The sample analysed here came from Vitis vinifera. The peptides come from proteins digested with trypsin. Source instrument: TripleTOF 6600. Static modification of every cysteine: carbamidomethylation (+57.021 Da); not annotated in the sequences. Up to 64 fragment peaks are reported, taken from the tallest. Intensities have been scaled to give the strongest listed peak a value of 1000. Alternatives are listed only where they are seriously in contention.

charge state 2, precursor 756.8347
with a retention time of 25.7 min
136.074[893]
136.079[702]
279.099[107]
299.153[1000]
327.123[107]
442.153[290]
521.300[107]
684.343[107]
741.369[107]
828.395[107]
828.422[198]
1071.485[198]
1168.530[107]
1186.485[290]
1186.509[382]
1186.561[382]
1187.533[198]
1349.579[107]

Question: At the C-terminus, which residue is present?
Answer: Lysine (K)

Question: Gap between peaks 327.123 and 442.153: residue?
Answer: They sit 115.030 apart, and that matches aspartate (D) (residue mass 115.027).

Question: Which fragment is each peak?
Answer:
Y immonium: 136.074
internal YD: 279.099
b2: 327.123
b3: 442.153
y5: 521.300
y6: 684.343
y7: 741.369
y8: 828.422
y10: 1071.485
y11-H2O: 1168.530
y11: 1186.509
y12: 1349.579

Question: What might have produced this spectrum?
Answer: YYDDQSGYSSSIK
Estimated probability: 90%

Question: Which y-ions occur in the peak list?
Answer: y5, y6, y7, y8, y10, y11 and y12.

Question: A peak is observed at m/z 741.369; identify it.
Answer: mz=741.369; ion=y7; description=the last 7 residues (GYSSSIK), charge 1+